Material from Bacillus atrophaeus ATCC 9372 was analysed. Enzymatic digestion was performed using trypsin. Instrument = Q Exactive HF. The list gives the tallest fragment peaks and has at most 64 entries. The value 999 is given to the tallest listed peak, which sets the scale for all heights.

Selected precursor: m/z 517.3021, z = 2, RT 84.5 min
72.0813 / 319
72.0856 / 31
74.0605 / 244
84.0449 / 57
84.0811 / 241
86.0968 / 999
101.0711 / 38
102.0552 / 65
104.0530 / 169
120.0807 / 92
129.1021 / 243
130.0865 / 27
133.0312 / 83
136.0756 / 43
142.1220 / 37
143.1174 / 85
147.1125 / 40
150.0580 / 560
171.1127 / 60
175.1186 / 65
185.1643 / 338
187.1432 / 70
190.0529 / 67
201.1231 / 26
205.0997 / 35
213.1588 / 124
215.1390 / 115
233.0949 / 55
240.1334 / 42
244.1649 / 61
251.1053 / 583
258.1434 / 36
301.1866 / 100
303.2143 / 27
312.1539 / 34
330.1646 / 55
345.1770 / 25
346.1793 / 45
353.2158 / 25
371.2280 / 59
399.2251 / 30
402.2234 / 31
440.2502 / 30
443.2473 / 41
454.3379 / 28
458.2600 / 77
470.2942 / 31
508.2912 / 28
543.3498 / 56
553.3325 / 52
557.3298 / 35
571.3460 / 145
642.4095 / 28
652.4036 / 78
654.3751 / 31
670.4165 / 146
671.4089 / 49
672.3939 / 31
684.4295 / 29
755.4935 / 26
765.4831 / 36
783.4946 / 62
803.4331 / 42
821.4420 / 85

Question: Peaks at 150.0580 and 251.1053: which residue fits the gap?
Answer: For a gap of 101.0473, the match is threonine (T), with residue mass 101.0477.

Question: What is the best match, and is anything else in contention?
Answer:
1) VLKESILTM - firm

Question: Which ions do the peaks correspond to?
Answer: y1 at 150.06, y2 at 251.11, y7 at 821.44, b2 at 213.16, b4 at 470.29, b5 at 557.33, b6 at 670.42, b7 at 783.49, y2-H2O at 233.09, y3-H2O at 346.18, y7-H2O at 803.43, y7-H2O(2+) at 402.22, b6-H2O at 652.40, b7-H2O at 765.48, a2 at 185.16, p-H2O(2+) at 508.29, internal-LT-CO at 187.14, internal-SI at 201.12, internal-LT at 215.14, internal-KE-H2O at 240.13, internal-KE at 258.14, internal-ESI-H2O at 312.15, internal-ESI at 330.16, internal-KES at 345.18, internal-LKE-H2O at 353.22, internal-LKE at 371.23, internal-ESIL at 443.25, internal-LKES at 458.26, immonium V at 72.08, immonium T at 74.06, immonium E-H2O at 84.04, immonium K-NH3 at 84.08, immonium L/I at 86.10, immonium E at 102.06, immonium M at 104.05

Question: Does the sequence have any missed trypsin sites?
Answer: 1 (after K3).

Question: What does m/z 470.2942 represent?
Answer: m/z 470.2942 = b4; the first 4 residues (VLKE), charge 1+.

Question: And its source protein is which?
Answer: Aminotransferase (BATR1942_02230, A0ABM5LUG0), residues 435 to 443.

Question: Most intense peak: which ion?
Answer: Ion immonium L/I is the peak at m/z 86.0968: the immonium ion of leucine or isoleucine.